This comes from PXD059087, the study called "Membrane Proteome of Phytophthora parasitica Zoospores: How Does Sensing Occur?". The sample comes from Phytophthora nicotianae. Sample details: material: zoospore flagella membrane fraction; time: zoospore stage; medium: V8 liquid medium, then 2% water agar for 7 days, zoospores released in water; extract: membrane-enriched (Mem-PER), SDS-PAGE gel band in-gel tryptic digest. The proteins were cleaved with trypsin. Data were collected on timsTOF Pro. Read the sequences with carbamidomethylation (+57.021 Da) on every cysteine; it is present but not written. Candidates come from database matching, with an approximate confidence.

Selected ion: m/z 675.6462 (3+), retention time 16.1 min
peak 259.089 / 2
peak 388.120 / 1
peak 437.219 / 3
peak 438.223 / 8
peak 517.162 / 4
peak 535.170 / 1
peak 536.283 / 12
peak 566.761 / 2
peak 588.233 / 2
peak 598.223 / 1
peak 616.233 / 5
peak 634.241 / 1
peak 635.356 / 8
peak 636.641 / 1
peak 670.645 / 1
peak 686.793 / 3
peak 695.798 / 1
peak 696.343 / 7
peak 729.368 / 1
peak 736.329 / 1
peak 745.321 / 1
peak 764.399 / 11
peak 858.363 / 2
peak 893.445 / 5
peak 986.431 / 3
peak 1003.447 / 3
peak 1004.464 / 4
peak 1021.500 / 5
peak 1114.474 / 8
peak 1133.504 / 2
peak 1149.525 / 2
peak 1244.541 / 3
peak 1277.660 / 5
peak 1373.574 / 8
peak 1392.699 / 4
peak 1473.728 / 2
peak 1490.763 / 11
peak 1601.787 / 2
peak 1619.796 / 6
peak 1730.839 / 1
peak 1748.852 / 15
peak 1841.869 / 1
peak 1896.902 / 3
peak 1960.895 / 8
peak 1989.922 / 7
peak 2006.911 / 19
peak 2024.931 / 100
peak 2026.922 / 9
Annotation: 2024.931: precursor | 1748.852: y14 | 536.283: y4 | 1490.763: y12 | 764.399: y6 | 635.356: y5 | 1373.574: b11-NH3 | 438.223: y7-H2O++ | 1114.474: b9-H2O | 696.343: y11++ | 1619.796: y13 | 1021.500: y8 | 616.233: b5-H2O | 893.445: y7 | 1277.660: y10 | 1004.464: y8-NH3 | 517.162: b4-H2O | 437.219: y3 | 986.431: b8-H2O | 686.793: b11-H2O++ | 1473.728: y12-NH3 | 1601.787: y13-H2O | 858.363: b7-H2O | 566.761: b9++ | 1730.839: y14-H2O | 634.241: b5 | 388.120: b3-H2O | 535.170: b4 | 695.798: b11++ | 745.321: b12++ | 736.329: b12-H2O++
Candidate sequences:
1. EM[Oxidation]EEVNKQQEEVVFDR, 0.99
Elemental formula: C84H133N23O33S; Monoisotopic mass: 2023.9157 Da; Backbone bonds with an ion: 11 of 15; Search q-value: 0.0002